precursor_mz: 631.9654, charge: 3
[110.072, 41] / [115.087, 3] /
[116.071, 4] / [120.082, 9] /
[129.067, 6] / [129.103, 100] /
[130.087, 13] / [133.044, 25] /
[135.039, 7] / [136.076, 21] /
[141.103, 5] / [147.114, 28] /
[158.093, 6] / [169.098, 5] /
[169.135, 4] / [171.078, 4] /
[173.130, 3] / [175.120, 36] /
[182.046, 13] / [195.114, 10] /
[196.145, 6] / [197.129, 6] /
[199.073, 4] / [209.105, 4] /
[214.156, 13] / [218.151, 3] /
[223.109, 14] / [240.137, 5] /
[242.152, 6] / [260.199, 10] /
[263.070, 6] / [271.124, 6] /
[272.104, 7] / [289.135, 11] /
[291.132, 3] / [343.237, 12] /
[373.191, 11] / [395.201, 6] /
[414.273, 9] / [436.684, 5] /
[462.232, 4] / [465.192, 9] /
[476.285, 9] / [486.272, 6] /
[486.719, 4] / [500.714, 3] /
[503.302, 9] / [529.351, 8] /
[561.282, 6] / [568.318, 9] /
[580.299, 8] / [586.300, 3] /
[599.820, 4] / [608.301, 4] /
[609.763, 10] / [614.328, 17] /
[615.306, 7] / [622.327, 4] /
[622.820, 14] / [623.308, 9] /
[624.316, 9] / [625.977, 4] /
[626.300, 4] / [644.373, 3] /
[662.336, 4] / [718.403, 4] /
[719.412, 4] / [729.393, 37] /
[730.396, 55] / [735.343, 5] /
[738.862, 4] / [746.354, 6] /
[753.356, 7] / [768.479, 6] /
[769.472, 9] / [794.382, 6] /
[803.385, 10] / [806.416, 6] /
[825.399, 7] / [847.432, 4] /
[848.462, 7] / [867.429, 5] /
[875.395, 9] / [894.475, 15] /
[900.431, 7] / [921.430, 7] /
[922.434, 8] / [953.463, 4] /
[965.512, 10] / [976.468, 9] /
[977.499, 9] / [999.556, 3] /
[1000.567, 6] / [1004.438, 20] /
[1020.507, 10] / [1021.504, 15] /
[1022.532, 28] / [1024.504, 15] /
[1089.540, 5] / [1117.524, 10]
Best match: C[Carbamidomethyl]KETSEHGAYSDLLQR
Certainty: near certain, 99%
Modifications: carbamidomethylation on C1 | Formula: C78H124N24O29S | Calculated mass: 1892.8687 Da | Error: +3.0 ppm | Explained intensity: 26% | Backbone bonds with an ion: 10 of 15 | Protein: Isoform 3 of Dystonin (DST, Q03001-3) | Residues: 1110-1125 | Species: Homo sapiens | Neutral mass: 1892.874 Da
Ions assigned: Imm-H at 110.072 | a1 at 133.044 | Imm-Y at 136.076 | y1-NH3 at 158.093 | y1 at 175.120 | b2-H2O at 271.124 | b2-NH3 at 272.104 | b2 at 289.135 | b7^2 at 436.684 | b8^2 at 465.192 | b9^2 at 500.714 | y4 at 529.351 | y10^2 at 580.299 | y5 at 644.373 | y13^2 at 738.862 | y14-H2O^2 at 794.382 | y14^2 at 803.385 | y15^2 at 867.429 | y7 at 894.475 | y8 at 965.512 | y9 at 1022.532

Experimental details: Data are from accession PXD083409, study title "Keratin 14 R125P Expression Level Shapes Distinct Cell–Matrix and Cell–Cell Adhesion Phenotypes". Sample: Homo sapiens. Experimental condition: material: integrin adhesion complexes from keratinocytes; time: 72 h culture; extract: DTBP-crosslinked integrin adhesion complex isolation, in-gel trypsin digestion. The proteins underwent trypsin digestion. Which instrument? Q Exactive HF.